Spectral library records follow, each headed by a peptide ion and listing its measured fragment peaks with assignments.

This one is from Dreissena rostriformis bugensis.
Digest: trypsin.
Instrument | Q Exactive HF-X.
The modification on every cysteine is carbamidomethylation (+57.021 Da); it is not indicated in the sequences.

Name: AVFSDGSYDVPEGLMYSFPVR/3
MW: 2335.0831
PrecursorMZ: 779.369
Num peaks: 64
104.053 15 immonium M
110.071 13
120.081 83 immonium F
129.102 24
136.076 82 immonium Y
143.118 34 a2
147.112 11
159.092 10
169.134 11 internal-VP-CO
170.093 11
171.113 26 b2
175.119 27 y1
183.148 9
197.129 10 internal-VP
199.108 21 internal-PE-CO
199.180 12
201.123 17
210.026 17
218.096 11
227.103 24 internal-PE
227.175 10
229.118 10
235.108 18 internal-FS
242.151 11
246.090 10
260.087 12 internal-SDG
267.114 11
272.172 57
284.124 57 internal-PEG
318.182 12 b3
354.214 12 y3-NH3
369.214 16
371.242 36 y3
397.212 11
410.299 12
410.364 14
497.233 10
518.307 30 y4
538.178 11
557.345 40
592.261 10
605.340 69 y5
625.209 11
646.287 11 b7-H2O
648.329 11 y11++
686.388 16
757.424 38
758.415 9
768.402 100 y6
772.273 13
785.406 15
894.395 11
899.441 91 y7
942.387 17 b9
943.374 13
957.529 37
1012.512 15 y8
1041.459 15 b10
1069.549 51 y9
1085.587 17
1145.463 11
1198.593 24 y10
1295.639 61 y11
1296.623 36
Confidence: 0.99

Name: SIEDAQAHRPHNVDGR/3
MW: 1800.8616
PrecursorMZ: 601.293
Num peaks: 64
102.055 2 immonium E
105.066 1
110.072 3 immonium H
112.087 1 immonium R-NH3
128.107 3
129.102 3
173.128 100 a2
175.119 3 y1
200.103 2 internal-AQ
201.123 20 b2
215.114 1 y2-NH3
227.066 1 internal-ED-H2O
232.140 51 y2
235.118 1 internal-PH
243.134 1 internal-IE
245.076 2 internal-ED
330.170 2 b3
397.699 2 y7++
445.193 2 b4
453.234 3
475.750 5 y8++
491.574 2 y13+++
491.908 2 y13+++ iso1
522.743 2
522.911 1
528.585 5
534.589 4 y14+++
544.278 10 y9++
560.278 3 y5
563.257 1 internal-PHNVD
564.295 1
571.287 2 y10-NH3++
572.281 2 y15+++
579.797 15 y10++
634.818 1 y11-H2O++
635.316 4 y11-NH3++
643.826 11 y11++
649.320 1
670.335 1 y12-H2O++
670.832 3 y12-NH3++
679.344 32 y12++
685.817 1
686.314 2
719.357 2 b13-H2O++
727.854 2 y13-H2O++
728.346 5
736.858 27 y13++
771.357 2
771.862 2
777.364 2 y7-NH3
783.864 2
784.360 3
785.871 2 b14++
792.374 12 y14-H2O++
792.871 16 y14-NH3++
794.389 13 y7
801.379 65 y14++
808.367 3
856.416 2
927.454 3
1055.514 2
1126.549 4
1241.574 4
1370.623 8
Confidence: 0.99

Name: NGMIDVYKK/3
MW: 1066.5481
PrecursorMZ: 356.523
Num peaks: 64
101.071 18
102.055 8
104.053 15 immonium M
110.071 19
113.071 12
120.081 23
129.066 7
129.102 100 y1-H2O
130.086 24 y1-NH3
136.076 57 immonium Y
147.113 39 y1
155.081 10
161.074 8
173.128 9
175.120 35
183.113 7
183.149 7
185.164 10
187.107 14
193.061 14
199.053 6
199.181 24
201.123 17
210.087 8
211.144 8
215.143 7
217.137 10
225.099 26
226.155 6
229.119 14
241.064 12
244.166 32
251.102 20
257.123 16
260.197 20
268.000 7
269.059 16
275.208 18 y2
277.153 40
285.009 25
286.010 58
287.007 30
288.202 7
292.165 23
326.688 18 y5++
330.691 23
338.181 6
348.164 6
383.228 12 y6++
385.257 9
386.207 11
395.213 17
402.243 8
410.486 6
438.271 26 y3
442.240 6
453.208 12
487.298 39
499.301 18
537.341 16 y4
600.385 21
642.355 8
652.365 37 y5
765.448 6 y6
Confidence: 0.99

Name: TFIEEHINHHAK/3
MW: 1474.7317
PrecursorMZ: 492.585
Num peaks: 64
101.071 15
102.055 20 immonium E
110.072 45 immonium H
117.066 11
120.081 25 immonium F
129.092 6
129.102 100 y1-H2O
129.113 6
130.086 30 y1-NH3
136.076 18
143.118 28
145.060 16
147.113 39 y1
171.113 20
173.129 17
175.119 16
185.165 10
200.140 6 y2-H2O
201.123 10 y2-NH3
202.082 8
213.160 9
215.138 8
218.150 9 y2
221.103 24
221.128 60 a2
226.118 8
228.135 6
240.134 10
249.099 31
249.124 8 b2
251.151 8
258.145 27
276.156 21
284.198 6
298.098 7
299.171 7
354.178 6
355.208 28 y3
364.124 22
375.223 21
419.206 13
445.211 16
480.747 8
481.244 8
488.307 15
494.744 11
508.258 7
509.236 7 internal-IEEH
558.272 6
587.373 9
603.254 14
606.304 8 y5
614.317 11 y10++
658.414 12
719.394 7 y6
726.370 8
758.362 7
761.878 10
771.435 8
793.883 9
889.415 11
890.407 8
988.480 12
1101.550 6
Confidence: 0.99